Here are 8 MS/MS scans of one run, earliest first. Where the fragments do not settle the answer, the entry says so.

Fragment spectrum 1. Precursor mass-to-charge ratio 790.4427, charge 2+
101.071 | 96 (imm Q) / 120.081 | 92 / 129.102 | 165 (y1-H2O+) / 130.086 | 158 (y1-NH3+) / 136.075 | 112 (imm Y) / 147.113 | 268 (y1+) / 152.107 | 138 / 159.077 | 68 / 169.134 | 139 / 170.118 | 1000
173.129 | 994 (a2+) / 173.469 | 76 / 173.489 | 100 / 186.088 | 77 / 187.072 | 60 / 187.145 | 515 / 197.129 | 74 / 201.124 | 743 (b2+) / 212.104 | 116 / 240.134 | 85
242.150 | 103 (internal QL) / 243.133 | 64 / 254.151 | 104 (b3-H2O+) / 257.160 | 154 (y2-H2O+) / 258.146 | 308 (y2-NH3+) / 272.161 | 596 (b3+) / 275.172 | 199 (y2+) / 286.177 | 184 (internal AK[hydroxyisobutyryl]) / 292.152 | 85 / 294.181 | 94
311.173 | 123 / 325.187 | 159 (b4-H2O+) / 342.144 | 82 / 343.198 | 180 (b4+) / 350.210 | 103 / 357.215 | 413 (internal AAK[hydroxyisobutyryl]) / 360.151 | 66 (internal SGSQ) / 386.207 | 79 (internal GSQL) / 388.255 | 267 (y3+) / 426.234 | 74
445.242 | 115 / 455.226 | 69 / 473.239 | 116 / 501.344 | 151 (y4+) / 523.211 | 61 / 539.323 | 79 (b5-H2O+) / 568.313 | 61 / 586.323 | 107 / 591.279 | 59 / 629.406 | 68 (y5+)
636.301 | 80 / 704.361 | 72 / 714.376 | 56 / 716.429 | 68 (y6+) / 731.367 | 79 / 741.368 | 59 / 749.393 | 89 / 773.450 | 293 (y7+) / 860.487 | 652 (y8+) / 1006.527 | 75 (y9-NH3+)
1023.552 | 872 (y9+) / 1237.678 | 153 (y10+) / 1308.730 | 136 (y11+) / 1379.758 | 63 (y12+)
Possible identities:
1. SIAAK[hydroxyisobutyryl]YSGSQLLQK	90%
Precursor mass error: +5.8 ppm
Protein's organism: Mus musculus
Residues the ladder does not order: S1-I2

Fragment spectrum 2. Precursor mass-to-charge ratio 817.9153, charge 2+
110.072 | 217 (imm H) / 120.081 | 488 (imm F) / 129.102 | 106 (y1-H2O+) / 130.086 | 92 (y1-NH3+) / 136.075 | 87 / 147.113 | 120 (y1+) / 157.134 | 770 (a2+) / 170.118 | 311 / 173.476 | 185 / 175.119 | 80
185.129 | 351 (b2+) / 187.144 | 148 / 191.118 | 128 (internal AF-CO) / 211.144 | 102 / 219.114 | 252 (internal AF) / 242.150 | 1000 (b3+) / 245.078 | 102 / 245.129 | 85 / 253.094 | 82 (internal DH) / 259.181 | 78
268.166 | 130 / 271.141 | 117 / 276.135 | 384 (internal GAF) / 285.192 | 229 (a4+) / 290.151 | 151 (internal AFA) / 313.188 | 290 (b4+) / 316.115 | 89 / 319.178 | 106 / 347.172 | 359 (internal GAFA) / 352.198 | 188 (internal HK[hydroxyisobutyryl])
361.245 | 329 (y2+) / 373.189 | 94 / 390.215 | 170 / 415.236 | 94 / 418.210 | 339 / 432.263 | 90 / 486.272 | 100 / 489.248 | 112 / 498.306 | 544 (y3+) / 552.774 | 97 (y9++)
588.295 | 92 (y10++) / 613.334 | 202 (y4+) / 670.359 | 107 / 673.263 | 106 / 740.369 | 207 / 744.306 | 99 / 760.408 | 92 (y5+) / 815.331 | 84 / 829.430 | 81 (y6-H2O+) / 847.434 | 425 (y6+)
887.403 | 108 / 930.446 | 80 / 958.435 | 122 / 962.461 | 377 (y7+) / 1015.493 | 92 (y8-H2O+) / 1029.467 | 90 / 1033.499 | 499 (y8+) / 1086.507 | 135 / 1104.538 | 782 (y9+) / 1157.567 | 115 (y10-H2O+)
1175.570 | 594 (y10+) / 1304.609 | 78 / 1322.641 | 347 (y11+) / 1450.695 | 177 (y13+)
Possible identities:
1. AIGAFAAADSFDHK[hydroxyisobutyryl]K	90%
Precursor mass error: +3.7 ppm
Protein's organism: Mus musculus
Residues the ladder does not order: A1-I2

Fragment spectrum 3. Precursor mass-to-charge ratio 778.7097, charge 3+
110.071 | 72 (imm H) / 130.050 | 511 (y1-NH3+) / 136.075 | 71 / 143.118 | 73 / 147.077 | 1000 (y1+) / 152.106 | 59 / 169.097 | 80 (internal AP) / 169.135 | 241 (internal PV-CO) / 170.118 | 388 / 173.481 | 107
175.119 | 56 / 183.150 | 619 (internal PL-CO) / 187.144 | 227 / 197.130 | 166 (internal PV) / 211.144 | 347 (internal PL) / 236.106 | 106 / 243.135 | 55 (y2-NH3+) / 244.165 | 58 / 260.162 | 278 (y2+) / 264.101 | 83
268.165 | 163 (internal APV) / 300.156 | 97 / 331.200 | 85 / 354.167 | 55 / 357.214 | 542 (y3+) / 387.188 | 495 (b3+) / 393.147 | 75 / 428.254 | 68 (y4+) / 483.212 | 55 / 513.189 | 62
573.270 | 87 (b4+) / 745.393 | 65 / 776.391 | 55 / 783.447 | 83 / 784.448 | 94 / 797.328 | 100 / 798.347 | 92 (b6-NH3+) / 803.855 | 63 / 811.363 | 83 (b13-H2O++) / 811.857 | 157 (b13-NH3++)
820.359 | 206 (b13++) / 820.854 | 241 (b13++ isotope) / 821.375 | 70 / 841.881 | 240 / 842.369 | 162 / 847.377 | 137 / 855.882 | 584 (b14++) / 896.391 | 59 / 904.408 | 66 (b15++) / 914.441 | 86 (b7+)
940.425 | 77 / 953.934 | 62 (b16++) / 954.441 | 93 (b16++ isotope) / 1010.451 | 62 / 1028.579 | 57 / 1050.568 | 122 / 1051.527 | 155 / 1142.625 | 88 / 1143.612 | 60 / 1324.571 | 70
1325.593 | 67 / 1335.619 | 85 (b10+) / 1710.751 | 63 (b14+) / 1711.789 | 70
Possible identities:
1. DGK[hydroxyisobutyryl]WQNVHFHC[Carbamidomethyl]SGAPVAPLQ	90%
Precursor mass error: +2.6 ppm
Protein's organism: Mus musculus
Residues the ladder does not order: D1-K3, Q5-V7, H8-H10, C11-G13

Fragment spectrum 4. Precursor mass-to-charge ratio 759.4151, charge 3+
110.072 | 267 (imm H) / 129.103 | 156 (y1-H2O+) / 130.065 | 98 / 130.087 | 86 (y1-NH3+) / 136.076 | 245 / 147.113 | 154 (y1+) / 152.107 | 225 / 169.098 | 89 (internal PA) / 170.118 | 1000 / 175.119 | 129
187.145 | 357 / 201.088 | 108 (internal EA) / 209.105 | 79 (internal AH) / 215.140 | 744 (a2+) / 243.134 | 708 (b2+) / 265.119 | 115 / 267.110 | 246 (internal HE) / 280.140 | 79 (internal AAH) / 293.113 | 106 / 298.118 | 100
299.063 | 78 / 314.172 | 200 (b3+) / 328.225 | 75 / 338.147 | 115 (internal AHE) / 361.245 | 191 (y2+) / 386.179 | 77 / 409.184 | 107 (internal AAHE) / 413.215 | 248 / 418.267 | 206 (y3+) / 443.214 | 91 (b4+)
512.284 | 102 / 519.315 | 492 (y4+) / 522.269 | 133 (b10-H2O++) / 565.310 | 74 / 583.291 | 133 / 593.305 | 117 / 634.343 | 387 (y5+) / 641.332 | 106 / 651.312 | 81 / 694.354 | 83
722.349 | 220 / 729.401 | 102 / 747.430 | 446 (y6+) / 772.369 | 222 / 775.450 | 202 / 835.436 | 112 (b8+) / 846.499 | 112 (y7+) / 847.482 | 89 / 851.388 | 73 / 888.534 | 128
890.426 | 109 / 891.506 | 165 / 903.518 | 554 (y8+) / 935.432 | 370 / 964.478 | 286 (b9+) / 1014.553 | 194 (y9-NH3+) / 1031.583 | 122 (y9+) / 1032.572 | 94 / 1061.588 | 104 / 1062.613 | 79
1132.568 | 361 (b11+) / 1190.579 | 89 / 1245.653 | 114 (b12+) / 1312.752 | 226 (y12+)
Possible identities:
1. LEAELAAHEPAIQGVLDTGK[hydroxyisobutyryl]K	90%
Precursor mass error: +7.7 ppm
Protein's organism: Mus musculus
Residues the ladder does not order: L1-E2, L5-H8, P10-A11

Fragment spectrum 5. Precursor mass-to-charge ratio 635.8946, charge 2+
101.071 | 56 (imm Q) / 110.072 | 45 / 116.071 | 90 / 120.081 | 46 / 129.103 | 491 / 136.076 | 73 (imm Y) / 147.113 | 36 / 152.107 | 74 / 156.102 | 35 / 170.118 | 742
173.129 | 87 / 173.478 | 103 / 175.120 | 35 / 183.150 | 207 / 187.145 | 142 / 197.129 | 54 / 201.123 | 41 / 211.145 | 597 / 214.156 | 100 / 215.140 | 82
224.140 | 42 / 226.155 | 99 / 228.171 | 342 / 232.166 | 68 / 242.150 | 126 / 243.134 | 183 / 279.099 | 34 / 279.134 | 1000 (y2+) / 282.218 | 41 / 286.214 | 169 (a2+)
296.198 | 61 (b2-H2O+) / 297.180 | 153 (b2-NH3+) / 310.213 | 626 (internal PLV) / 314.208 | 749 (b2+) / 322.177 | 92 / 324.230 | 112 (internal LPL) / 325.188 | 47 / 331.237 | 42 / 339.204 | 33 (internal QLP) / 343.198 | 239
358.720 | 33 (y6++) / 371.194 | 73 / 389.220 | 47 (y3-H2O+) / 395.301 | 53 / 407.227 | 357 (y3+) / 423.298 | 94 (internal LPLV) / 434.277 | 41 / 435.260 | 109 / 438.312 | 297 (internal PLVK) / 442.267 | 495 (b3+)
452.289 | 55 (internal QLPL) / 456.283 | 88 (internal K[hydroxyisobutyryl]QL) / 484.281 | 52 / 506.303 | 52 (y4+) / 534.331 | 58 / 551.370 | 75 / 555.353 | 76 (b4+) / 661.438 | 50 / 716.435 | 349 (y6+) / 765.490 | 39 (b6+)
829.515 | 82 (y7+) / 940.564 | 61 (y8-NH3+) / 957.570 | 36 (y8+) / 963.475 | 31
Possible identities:
1. VK[hydroxyisobutyryl]QLPLVKPY	90%
Precursor mass error: +3.9 ppm
Residues the ladder does not order: V1-K2, P5-L6, P9-Y10

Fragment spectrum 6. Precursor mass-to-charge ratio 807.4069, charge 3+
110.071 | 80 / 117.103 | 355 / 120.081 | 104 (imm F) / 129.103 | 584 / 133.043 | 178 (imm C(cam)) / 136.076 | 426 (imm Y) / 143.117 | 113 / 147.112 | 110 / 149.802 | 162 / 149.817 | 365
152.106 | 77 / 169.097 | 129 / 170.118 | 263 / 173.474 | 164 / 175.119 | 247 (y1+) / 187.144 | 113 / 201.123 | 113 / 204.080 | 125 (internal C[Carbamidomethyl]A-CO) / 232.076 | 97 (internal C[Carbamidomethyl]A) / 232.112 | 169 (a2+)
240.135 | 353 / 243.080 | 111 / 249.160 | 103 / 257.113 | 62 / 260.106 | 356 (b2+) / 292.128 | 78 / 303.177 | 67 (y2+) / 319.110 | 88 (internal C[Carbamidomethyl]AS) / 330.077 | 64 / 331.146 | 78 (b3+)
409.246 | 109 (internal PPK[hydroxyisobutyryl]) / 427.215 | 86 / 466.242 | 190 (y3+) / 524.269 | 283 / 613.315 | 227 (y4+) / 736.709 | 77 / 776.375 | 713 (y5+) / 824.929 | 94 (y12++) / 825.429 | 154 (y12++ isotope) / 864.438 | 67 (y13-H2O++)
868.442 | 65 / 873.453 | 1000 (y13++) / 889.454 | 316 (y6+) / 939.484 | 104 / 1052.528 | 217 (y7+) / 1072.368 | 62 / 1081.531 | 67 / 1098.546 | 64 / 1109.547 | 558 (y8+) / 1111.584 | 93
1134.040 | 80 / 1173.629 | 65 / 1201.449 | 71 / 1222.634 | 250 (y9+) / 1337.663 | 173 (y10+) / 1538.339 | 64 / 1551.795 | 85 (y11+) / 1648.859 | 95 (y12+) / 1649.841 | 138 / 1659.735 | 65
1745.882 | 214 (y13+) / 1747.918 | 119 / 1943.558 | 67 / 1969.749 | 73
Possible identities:
1. VC[Carbamidomethyl]ASEKPPK[hydroxyisobutyryl]DLGYIYFYQR	90%
Precursor mass error: +4.4 ppm
Protein's organism: Mus musculus
Residues the ladder does not order: V1-C2, S4-K6

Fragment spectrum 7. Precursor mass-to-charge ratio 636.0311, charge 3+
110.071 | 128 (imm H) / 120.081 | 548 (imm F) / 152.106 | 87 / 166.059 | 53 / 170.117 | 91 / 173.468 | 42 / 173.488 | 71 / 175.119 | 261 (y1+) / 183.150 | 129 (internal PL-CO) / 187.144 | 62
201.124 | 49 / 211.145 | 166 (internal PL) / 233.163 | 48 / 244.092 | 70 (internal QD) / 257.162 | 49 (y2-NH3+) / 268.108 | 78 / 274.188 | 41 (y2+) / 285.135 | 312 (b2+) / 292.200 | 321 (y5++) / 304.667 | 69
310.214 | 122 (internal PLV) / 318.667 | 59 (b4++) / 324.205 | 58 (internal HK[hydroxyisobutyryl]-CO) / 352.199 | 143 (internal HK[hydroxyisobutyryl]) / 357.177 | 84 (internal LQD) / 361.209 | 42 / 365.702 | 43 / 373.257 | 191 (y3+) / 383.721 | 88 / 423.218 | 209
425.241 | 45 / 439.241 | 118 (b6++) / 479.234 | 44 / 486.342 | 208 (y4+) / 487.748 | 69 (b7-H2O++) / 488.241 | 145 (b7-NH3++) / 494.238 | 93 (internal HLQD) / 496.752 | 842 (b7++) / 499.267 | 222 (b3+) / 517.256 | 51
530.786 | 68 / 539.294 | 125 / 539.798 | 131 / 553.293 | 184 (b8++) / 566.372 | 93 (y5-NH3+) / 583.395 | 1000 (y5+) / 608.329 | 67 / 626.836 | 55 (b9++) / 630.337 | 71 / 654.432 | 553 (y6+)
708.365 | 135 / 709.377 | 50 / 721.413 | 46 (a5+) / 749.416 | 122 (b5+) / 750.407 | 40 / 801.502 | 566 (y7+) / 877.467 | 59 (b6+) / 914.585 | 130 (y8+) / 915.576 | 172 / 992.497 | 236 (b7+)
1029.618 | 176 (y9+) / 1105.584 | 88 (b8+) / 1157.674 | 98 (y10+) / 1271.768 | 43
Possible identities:
1. FHK[hydroxyisobutyryl]HLQDLFAPLVVR	90%
Precursor mass error: +4.7 ppm
Protein's organism: Mus musculus
Residues the ladder does not order: F1-H2

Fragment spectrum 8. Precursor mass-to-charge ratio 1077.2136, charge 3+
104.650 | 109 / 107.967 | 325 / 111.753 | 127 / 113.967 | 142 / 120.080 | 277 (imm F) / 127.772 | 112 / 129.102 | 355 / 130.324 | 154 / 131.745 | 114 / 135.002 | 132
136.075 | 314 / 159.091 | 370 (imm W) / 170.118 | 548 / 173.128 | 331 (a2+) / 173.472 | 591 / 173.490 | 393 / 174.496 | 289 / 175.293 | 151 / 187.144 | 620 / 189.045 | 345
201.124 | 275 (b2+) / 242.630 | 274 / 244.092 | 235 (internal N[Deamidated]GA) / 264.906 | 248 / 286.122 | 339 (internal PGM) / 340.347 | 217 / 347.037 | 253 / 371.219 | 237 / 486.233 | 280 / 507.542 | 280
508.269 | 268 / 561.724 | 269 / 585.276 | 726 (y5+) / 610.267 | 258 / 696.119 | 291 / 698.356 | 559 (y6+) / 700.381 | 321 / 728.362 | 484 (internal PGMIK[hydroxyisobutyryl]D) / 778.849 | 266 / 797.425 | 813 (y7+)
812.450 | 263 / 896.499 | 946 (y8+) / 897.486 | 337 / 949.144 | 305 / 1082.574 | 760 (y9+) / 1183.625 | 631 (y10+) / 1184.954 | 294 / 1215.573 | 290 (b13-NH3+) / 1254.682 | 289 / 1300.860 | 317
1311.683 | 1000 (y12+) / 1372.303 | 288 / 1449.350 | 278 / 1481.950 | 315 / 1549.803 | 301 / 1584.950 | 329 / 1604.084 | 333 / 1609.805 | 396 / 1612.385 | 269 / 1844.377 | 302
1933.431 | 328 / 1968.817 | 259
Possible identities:
1. VTN[Deamidated]GAFTGEISPGMIK[hydroxyisobutyryl]DLGATWVVLGHSER	40%
2. anything else	60%

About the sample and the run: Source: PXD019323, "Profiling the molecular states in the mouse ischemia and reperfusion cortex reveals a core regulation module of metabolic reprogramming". The analysed material came from Mus musculus. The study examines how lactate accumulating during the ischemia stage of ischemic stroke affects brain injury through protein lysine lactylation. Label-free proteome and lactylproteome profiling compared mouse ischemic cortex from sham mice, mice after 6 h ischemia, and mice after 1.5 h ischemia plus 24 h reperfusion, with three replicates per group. The protein sample was treated with trypsin for digestion. Acquisition: HCD on Q Exactive Plus.